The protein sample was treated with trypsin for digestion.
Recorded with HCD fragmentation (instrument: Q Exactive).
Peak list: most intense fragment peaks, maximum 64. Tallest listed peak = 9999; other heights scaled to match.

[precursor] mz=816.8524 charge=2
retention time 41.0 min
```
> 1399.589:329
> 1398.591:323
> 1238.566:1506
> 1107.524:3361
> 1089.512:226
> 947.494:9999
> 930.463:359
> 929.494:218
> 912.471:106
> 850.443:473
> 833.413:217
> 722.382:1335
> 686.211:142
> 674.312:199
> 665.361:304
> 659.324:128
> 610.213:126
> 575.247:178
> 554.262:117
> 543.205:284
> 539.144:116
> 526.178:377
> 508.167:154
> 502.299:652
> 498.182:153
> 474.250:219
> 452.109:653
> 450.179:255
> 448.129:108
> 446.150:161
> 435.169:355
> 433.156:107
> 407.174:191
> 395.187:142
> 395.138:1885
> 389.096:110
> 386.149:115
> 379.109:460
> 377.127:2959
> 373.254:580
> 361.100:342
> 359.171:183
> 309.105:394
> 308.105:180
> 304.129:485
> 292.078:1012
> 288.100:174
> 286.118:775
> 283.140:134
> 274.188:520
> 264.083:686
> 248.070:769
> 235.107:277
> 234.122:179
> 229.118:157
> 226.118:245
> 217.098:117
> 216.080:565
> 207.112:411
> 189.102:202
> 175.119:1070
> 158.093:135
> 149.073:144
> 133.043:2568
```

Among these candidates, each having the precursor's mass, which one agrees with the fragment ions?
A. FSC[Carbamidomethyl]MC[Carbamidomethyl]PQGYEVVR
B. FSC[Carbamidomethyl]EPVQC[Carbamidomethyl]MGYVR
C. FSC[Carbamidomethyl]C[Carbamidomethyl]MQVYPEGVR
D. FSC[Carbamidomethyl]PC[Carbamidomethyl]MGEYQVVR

Option A.

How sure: 99%
Explained peaks:
y1 175.119
y2 274.188
y3 373.254
y4 502.299
y5 665.361
y6 722.382
y7 850.443
y8 947.494
y8^2 474.250
y9 1107.524
y9^2 554.262
y10 1238.566
y11 1398.591
b2 235.107
b3 395.138
b4 526.178
b5 686.211
y1-NH3 158.093
y7-NH3 833.413
y8-NH3 930.463
y9-H2O 1089.512
b2-H2O 217.098
b3-H2O 377.127
b4-H2O 508.167
a2 207.112
a4 498.182
int. PQ 226.118
int. EV 229.118
int. SC[Carbamidomethyl] 248.070
int. C[Carbamidomethyl]M-CO 264.083
int. PQG 283.140
int. C[Carbamidomethyl]M 292.078
int. SC[Carbamidomethyl]M-H2O 361.100
int. SC[Carbamidomethyl]M 379.109
int. C[Carbamidomethyl]PQ 386.149
int. C[Carbamidomethyl]MC[Carbamidomethyl] 452.109
int. SC[Carbamidomethyl]MC[Carbamidomethyl] 539.144
int. PQGYE 575.247
int. PQGYEV 674.312
imm. C(cam) 133.043
y11 M+1 1399.589